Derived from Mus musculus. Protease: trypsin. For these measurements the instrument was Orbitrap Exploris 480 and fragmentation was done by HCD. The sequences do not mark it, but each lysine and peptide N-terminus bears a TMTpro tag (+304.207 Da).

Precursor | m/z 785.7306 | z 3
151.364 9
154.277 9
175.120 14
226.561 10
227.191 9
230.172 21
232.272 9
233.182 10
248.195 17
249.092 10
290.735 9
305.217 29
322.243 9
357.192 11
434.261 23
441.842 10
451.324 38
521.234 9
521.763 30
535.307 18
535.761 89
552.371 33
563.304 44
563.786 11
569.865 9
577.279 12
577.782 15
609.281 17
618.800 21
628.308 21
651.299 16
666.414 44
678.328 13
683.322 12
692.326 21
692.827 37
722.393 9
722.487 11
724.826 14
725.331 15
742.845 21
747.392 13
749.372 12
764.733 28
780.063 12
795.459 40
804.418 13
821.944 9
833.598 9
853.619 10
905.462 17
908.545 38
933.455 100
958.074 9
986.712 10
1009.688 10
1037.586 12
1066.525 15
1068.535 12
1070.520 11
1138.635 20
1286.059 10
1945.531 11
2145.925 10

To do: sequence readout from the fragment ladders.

Neutral precursor mass: 2354.170 Da, from m/z 785.7306 at charge 3+.

Starting from water plus a proton (19.018), the y series reads from the C-terminus:
y1 451.324: +432.306 = K(+304.21)
y2 552.371: +101.047 = T
y3 666.414: +114.043 = N
y4 795.459: +129.045 = E
y5 908.545: +113.086 = L/I
y6 1037.586: +129.041 = E
y7 1138.635: +101.049 = T
Beyond the last y ion, up to the whole peptide (MH+): 1216.54 = a gap, not read here

From a start of one proton (1.007), the b ions read from the N-terminal end:
b1 434.261: +433.254 = E with the terminal +304.21
b2 563.304: +129.043 = E
b4 747.392: +184.088 = tentatively P + S, order unknown
b5 804.418: +57.026 = G
b6 933.455: +129.037 = E
b7 1070.520: +137.065 = H

Joining the ladders at b 1070.520 and y 1138.635: 147.03 = M(+15.99)

Together the steps give EE(184.088 Da)GEHM(ox)TELENTK, with each open stretch written as its mass. L = Leu or Ile.

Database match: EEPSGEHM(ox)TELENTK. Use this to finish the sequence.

- PS: calculated 184.085, observed 184.088
Total: 2354.156 Da calculated, 2354.170 Da from the precursor.

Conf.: very high, 99%
Peak identities: 249.092: internal M(ox)T | 305.217: whole tag | 434.261: b1 | 451.324: y1 | 535.307: a2 | 535.761: b7++ | 552.371: y2 | 563.304: b2 | 609.281: b8++ | 666.414: y3 | 747.392: b4 | 780.063: parent-NH3+++ | 795.459: y4 | 804.418: b5 | 905.462: a6 | 908.545: y5 | 933.455: b6 | 1037.586: y6 | 1070.520: b7 | 1138.635: y7